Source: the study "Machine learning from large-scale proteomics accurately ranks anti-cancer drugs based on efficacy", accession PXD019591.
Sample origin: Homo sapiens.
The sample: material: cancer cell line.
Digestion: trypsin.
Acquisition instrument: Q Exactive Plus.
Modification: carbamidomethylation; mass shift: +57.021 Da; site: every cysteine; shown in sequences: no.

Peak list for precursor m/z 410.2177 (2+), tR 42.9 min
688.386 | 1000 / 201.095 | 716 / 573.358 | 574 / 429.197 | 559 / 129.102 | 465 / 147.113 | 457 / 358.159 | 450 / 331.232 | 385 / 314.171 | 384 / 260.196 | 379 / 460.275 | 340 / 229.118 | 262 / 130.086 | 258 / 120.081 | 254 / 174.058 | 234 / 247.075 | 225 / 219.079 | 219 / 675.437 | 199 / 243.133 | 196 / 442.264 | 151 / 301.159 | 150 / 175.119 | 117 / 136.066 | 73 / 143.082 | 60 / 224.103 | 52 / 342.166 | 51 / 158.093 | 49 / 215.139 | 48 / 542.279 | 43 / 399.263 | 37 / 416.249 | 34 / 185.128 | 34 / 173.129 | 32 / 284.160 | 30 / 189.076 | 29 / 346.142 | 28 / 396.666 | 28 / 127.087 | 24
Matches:
* MDIEALK: 0.99
Molecular formula: C35H62N8O12S | Precursor error: +0.1 ppm | Cleavages seen: 6 of 6 | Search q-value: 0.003 | Protein: Large ribosomal subunit protein uL1 (RPL10A, P62906) | Residues: 85-91 | Neutral mass: 818.421 Da | Residues the ladder does not order: none
Peak assignments:
147.113 → y(1)
260.196 → y(2)
331.232 → y(3)
460.275 → y(4)
573.358 → y(5)
688.386 → y(6)
247.075 → b(2)
129.102 → y(1)-H2O
130.086 → y(1)-NH3
442.264 → y(4)-H2O
219.079 → a(2)
185.128 → internal-AL
215.139 → internal-IE-CO
229.118 → internal-DI
243.133 → internal-IE
314.171 → internal-IEA
358.159 → internal-DIE
429.197 → internal-DIEA